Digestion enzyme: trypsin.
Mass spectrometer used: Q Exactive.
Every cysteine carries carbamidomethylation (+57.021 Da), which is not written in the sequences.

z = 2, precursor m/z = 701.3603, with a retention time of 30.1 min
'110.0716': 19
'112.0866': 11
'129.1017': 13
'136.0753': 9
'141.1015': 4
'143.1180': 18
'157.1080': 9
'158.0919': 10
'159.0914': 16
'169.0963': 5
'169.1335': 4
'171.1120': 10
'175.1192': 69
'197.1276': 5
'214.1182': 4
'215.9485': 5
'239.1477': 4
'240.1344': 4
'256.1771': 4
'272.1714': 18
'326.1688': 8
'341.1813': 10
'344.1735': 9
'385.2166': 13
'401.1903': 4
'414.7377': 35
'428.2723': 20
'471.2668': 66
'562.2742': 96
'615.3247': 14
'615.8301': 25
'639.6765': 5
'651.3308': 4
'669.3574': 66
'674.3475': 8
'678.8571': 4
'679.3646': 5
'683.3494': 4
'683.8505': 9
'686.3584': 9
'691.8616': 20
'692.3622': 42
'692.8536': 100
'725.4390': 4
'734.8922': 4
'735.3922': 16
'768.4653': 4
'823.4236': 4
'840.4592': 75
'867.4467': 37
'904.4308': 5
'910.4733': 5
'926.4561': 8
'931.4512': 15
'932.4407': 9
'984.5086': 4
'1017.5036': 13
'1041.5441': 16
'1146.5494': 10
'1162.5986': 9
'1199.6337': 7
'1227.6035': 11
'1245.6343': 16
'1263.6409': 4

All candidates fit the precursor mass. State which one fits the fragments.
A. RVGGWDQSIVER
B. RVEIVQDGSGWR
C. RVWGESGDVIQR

(B)
Matched b and y ions by option: 5 for A, 13 for B and 5 for C.

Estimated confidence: highly likely
Fragment matches: 692.8536 [p-NH3++]; 562.2742 [y5]; 840.4592 [b7]; 175.1192 [y1]; 692.3622 [p-H2O++]; 1041.5441 [b10]; 1245.6343 [y11]; 159.0914 [immonium W]; 385.2166 [b3]; 1017.5036 [y9]; 1227.6035 [b11]; 112.0866 [immonium R-NH3]; 1146.5494 [y10]; 158.0919 [y1-NH3]; 344.1735 [y2-NH3]; 157.1080 [y1-H2O]; 904.4308 [y8]; 984.5086 [b9]; 725.4390 [b6]; 401.1903 [y3-NH3]; 823.4236 [b7-NH3]; 256.1771 [b2]; 239.1477 [b2-NH3]